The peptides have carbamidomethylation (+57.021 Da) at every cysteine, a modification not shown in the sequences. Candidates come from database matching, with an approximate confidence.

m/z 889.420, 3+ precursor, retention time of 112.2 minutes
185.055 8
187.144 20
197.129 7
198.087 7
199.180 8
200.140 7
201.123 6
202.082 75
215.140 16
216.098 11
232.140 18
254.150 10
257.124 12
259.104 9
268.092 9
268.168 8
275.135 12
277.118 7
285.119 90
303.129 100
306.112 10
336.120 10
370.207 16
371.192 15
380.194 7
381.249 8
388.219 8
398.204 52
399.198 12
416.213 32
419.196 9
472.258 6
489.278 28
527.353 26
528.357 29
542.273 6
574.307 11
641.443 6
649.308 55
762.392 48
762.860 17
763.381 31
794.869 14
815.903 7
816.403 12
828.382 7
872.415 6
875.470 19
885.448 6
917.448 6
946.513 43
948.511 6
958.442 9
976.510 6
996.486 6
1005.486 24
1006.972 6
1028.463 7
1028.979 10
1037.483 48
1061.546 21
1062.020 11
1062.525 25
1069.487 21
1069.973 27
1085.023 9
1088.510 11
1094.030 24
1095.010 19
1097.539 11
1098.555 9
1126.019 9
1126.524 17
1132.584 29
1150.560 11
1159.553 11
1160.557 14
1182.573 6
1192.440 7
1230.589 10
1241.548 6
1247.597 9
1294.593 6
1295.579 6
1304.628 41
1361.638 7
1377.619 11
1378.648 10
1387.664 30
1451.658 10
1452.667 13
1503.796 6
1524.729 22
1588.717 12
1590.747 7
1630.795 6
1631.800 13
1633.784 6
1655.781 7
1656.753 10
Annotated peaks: 185.055 [b2-NH3], 187.144 [internal TL-CO], 197.129 [internal TL-H2O], 198.087 [internal NT-H2O], 201.123 [internal TV], 202.082 [b2], 215.140 [internal TL], 216.098 [internal NT], 232.140 [y2], 275.135 [a3], 285.119 [b3-H2O], 303.129 [b3], 306.112 [internal GTM(ox)], 371.192 [internal ADAL], 388.219 [a4], 398.204 [b4-H2O], 416.213 [b4], 419.196 [internal IGTM(ox)], 489.278 [y5], 649.308 [y6], 762.392 [y7], 762.860 [y15-CH4SO²⁺], 794.869 [y15²⁺], 875.470 [y8], 946.513 [y9], 1037.483 [y20-CH4SO²⁺], 1061.546 [y10], 1069.487 [y20²⁺], 1126.019 [y21²⁺], 1126.524 [y21²⁺ iso1], 1132.584 [y11], 1150.560 [y22-CH4SO²⁺], 1182.573 [y22²⁺], 1247.597 [y12], 1304.628 [y13], 1387.664 [y14-CH4SO], 1451.658 [y14], 1452.667 [y14 iso1], 1524.729 [y15-CH4SO], 1588.717 [y15]
Call: SNTLIGTM(ox)LMHM(ox)GDADALLCGTVGR
Match probability: 0.85
Next best: SNTLIGTMLM(ox)HM(ox)GDADALLCGTVGR (confidence 0.10)
Modifications: oxidation on M8 and oxidation on M12
Chemical formula: C108H184N32O38S4
Theoretical neutral mass: 2665.2332 Da
Intensity explained: 61%
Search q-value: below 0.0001
Species: Cupriavidus metallidurans

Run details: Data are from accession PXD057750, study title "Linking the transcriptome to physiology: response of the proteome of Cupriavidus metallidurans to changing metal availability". Organism of origin: Cupriavidus metallidurans CH34. Sample details: medium: Tris-buffered mineral salt medium with sodium gluconate. Peptides were generated by digestion with trypsin. Fragmentation: HCD; instrument: Orbitrap Exploris 480.